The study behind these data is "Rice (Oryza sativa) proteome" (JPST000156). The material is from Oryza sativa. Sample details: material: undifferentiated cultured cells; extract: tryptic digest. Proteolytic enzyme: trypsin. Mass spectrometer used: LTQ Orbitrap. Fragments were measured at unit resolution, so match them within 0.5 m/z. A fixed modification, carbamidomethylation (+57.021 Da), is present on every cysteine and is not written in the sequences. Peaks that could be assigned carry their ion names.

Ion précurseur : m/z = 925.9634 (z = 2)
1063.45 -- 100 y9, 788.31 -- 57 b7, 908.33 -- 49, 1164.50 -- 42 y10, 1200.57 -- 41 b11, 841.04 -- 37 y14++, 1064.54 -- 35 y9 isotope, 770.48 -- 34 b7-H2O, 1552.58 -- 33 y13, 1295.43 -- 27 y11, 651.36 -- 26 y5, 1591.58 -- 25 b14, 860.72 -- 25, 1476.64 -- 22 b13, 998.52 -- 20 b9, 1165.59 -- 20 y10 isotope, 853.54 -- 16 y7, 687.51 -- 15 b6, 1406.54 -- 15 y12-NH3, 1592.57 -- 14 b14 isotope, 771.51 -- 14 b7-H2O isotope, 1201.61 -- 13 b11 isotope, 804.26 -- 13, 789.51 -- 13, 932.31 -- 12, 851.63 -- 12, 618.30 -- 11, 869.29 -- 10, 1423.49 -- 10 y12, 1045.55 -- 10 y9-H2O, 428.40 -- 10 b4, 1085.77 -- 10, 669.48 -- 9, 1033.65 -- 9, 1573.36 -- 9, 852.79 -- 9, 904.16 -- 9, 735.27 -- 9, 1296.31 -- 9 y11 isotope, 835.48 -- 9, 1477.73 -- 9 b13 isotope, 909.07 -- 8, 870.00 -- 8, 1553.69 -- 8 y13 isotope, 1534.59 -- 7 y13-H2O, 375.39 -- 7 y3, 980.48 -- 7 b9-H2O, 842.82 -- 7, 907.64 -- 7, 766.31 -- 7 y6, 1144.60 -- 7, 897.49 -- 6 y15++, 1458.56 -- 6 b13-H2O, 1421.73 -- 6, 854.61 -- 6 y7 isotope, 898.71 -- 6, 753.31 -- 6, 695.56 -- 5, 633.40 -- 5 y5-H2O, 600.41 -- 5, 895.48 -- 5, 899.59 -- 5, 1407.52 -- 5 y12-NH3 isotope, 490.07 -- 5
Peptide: GLKEQMTPLSDFEDKL (99%)
Mods: none | Formula: C81H131N19O28S | Theoretical neutral mass: 1849.9132 Da | Error: -0.5 ppm | Share of listed intensity explained: 71% | Bond coverage: 12 of 15 | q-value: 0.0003 | Order not shown by the fragments: P8-L9, F12-E13, K15-L16